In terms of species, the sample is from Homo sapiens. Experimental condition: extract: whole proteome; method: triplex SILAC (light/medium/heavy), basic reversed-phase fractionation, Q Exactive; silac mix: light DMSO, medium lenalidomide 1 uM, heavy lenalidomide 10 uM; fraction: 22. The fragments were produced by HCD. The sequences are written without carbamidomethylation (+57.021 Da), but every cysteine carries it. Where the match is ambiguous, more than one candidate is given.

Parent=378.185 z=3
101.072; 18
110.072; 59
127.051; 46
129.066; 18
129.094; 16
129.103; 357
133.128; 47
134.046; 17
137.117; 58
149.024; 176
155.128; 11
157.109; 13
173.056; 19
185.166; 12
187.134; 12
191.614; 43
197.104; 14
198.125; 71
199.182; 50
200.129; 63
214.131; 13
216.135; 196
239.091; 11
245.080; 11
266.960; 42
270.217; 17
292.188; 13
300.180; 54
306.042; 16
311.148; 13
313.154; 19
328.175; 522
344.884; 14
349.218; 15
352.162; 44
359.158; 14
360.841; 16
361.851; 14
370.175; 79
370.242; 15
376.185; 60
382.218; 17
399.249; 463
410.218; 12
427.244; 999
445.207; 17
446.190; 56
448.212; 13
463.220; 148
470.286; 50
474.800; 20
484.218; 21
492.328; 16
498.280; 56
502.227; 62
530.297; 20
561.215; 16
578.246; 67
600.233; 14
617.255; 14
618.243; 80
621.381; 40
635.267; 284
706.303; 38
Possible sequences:
#1 RGNVAGDSKND (99%)
Modified residues: none
Chemical formula: C43H73N17O19
Backbone bonds with an ion: 8 of 10
Neutral mass: 1131.533 Da
Peak annotations: 101.07 [int. AG-CO] | 129.07 [int. AG] | 134.05 [y1] | 173.06 [int. GD] | 197.10 [b2-NH3] | 198.13 [int. SK-H2O] | 214.13 [b2] | 216.14 [int. SK] | 300.18 [a3] | 311.15 [b3-NH3] | 328.18 [b3] | 359.16 [y3-NH3] | 370.18 [b8-H2O++] | 376.19 [y3] | 399.25 [a4] | 410.22 [b4-NH3] | 427.24 [b4] | 445.21 [y4-H2O] | 446.19 [y4-NH3] | 463.22 [y4] | 470.29 [a5] | 498.28 [b5] | 561.22 [y5-NH3] | 578.25 [y5] | 617.26 [y6-H2O] | 618.24 [y6-NH3] | 635.27 [y6] | 706.30 [y7]